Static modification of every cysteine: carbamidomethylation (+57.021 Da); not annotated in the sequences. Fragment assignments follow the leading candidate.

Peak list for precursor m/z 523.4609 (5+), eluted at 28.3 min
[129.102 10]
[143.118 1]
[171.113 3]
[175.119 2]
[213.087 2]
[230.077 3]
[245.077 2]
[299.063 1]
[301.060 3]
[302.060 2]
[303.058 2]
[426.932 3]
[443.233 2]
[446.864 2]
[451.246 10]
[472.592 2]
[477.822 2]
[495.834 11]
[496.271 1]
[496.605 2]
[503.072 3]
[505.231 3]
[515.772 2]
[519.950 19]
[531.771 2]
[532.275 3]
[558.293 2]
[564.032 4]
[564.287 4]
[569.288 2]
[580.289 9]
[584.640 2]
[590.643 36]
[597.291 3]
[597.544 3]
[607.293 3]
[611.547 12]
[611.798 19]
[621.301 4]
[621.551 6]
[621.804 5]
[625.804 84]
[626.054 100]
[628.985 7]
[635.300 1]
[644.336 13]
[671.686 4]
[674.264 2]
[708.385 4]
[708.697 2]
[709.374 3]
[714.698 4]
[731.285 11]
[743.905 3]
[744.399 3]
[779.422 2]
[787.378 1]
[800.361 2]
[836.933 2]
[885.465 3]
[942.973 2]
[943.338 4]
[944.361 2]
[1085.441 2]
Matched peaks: 175.12 [y1 +R], 451.25 [y7 2+], 515.77 [y8 2+ +E], 580.29 [y9 2+ +E], 644.34 [y10 2+ +K], 708.39 [y11 2+ +K], 472.59 [y11 3+], 743.91 [y12 2+ +A], 496.27 [y12 3+], 779.42 [y13 2+ +A], 519.95 [y13 3+], 836.93 [y14 2+ +D], 558.29 [y14 3+], 885.47 [y15 2+ +P], 590.64 [y15 3+], 942.97 [y16 2+ +D], 628.99 [y16 3+], 671.69 [y17 3+ +K], 714.70 [y18 3+ +E], 171.11 [b2 +LG], 143.12 [a2], 230.08 [GGD internal]
Candidates, best first:
1. LGGDEEKDPDAAKKEEERQEALR (very high, 99%)
Precursor mass error: +0.1 ppm; Explained intensity: 28%; Cleavages seen: 14 of 22; Source protein: Complexin-1 (CPLX1, O14810); Position in protein: 20-42; Organism: Homo sapiens; Measured neutral mass: 2612.268 Da; Order not fixed by the main ion series: L1-G2, G3-E5, E17-L22

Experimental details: The sample was sourced from Homo sapiens. Method used for fragmentation: HCD.